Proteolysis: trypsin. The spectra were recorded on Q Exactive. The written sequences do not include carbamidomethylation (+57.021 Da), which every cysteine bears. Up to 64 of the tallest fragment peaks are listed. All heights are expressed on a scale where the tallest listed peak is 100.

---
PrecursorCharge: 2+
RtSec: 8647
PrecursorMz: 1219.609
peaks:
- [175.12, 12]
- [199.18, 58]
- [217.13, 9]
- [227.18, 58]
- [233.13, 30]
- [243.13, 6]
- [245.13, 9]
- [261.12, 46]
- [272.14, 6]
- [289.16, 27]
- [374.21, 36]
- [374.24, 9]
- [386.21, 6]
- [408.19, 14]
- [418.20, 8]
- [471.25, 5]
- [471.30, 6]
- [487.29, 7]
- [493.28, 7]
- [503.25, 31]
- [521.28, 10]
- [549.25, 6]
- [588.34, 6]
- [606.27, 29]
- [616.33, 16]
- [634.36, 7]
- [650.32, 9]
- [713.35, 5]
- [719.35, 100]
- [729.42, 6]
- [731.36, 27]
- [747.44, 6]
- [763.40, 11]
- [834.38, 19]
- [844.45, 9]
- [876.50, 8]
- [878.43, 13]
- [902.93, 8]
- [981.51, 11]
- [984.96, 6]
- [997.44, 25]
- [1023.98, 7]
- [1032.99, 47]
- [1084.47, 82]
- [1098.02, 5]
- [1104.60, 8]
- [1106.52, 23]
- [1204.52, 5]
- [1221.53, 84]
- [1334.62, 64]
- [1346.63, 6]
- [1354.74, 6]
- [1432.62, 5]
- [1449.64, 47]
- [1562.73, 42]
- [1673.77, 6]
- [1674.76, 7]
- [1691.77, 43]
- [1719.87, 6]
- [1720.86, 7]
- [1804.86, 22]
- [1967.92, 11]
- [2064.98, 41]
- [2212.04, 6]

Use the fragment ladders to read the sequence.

Precursor record: m/z 1219.609 | charge 2+ | neutral mass 2437.203 Da.

Beginning at water plus a proton (19.018), read the y ions from the C-terminus:
y1 175.12: +156.10 = R
y2 289.16: +114.04 = N
y3 418.20: +129.04 = E
y4 549.25: +131.05 = M
y5 606.27: +57.02 = G
y6 719.35: +113.08 = L/I
y7 834.38: +115.03 = D
y8 997.44: +163.06 = Y
y9 1084.47: +87.03 = S
y10 1221.53: +137.06 = H
y11 1334.62: +113.09 = L/I
y12 1449.64: +115.02 = D
y13 1562.73: +113.09 = L/I
y14 1691.77: +129.04 = E
y15 1804.86: +113.09 = L/I
y16 1967.92: +163.06 = Y
y17 2064.98: +97.06 = P
y18 2212.04: +147.06 = F
Difference between MH+ and the last y ion: 226.17 = perhaps L/I + L/I

b ions read from the N-terminal end; the starting point is a proton (1.007):
b2 227.18: +226.17 = perhaps L/I + L/I
b3 374.24: +147.06 = F
b4 471.30: +97.06 = P
b5 634.36: +163.06 = Y
b6 747.44: +113.08 = L/I
b(n) 1104.60: +357.16 = a gap, left open
b(n) 1354.74: +250.14 = a gap (could be H + L/I, in either order)
b(n) 1719.87: +365.13 = a gap, left open

These singly charged ions give only part of the sequence: (226.17 Da)FPYLELDLHSYDLGMENR. I and L are not distinguished.

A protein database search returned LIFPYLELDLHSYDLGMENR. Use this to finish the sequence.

LI weighs 226.168, for the gap of 226.17.
The peptide's calculated mass is 2437.199 Da.

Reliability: secure
Matched peaks:
175.12: y1
199.18: a2
217.13: int(FP-CO)
227.18: b2
233.13: int(PY-CO)
243.13: int(LE)
245.13: int(FP)
261.12: int(PY)
272.14: y2-NH3
289.16: y2
374.21: int(PYL)
374.24: b3
408.19: int(FPY)
418.20: y3
471.25: int(LELD)
471.30: b4
503.25: int(PYLE)
521.28: int(IFPY)
549.25: y4
606.27: y5
616.33: int(PYLEL)
634.36: b5
719.35: y6
731.36: int(PYLELD)
747.44: b6
834.38: y7
902.93: y15²⁺
997.44: y8
1023.98: y17-H2O²⁺
1032.99: y17²⁺
1084.47: y9
1098.02: y18-NH3²⁺
1104.60: b9
1106.52: y18²⁺
1221.53: y10
1334.62: y11
1354.74: b11
1432.62: y12-NH3
1449.64: y12
1562.73: y13
1673.77: y14-H2O
1674.76: y14-H2O iso1
1691.77: y14
1719.87: b14
1720.86: b14 iso1
1804.86: y15
1967.92: y16
2064.98: y17
2212.04: y18